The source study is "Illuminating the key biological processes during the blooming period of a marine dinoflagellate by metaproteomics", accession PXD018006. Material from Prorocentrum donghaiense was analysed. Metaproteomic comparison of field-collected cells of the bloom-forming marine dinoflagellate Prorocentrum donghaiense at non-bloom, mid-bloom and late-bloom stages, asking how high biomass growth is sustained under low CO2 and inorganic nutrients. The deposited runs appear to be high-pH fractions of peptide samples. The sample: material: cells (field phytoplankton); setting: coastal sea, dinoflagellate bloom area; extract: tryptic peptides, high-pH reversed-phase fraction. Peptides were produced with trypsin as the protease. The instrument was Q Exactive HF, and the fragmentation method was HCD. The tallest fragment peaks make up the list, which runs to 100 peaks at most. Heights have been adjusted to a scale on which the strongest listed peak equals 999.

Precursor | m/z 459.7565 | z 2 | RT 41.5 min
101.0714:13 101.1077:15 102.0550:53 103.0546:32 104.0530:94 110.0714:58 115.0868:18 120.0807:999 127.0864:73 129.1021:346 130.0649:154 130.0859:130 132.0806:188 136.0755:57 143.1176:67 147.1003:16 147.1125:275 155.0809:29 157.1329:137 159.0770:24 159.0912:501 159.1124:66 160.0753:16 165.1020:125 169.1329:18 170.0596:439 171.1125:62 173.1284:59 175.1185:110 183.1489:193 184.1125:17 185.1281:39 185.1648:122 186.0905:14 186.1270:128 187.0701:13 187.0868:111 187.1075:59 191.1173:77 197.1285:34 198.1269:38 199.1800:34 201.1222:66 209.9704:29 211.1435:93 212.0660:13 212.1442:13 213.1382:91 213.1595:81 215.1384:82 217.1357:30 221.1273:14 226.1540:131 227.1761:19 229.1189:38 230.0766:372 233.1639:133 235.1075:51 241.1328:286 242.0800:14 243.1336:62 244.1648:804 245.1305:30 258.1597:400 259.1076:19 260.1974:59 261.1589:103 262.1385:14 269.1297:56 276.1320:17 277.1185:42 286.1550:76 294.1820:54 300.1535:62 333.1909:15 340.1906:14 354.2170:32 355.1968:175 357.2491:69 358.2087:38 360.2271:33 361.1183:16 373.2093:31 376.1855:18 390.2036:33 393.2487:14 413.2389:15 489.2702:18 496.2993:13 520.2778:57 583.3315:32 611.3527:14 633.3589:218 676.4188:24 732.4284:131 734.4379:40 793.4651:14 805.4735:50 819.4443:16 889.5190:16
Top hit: WVLFEPK, 0.99
PTMs: none
Molecular formula: C47H67N9O10
Matched intensity: 52%
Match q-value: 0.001
Protein match: JmjC domain-containing protein (PCOR1329_LOCUS24555, A0ABN9RXE3)
Position in protein: 51-57
Measured neutral mass: 917.498 Da
Order not fixed by the main ion series: none
Ions assigned: 101.11 immonium K, 102.06 immonium E, 120.08 immonium F, 129.10 y1-H2O, 130.09 y1-NH3, 147.11 y1, 159.09 immonium W, 185.16 internal VL-CO, 213.16 internal VL, 226.15 y2-H2O, 233.16 internal LF-CO, 244.16 y2, 258.16 a2, 259.11 internal FE-H2O, 261.16 internal LF, 277.12 internal FE, 286.16 b2, 355.20 y3-H2O, 358.21 y6-NH3^2+, 360.23 internal VLF, 373.21 y3, 390.20 internal LFE, 489.27 internal VLFE, 520.28 y4, 633.36 y5, 732.43 y6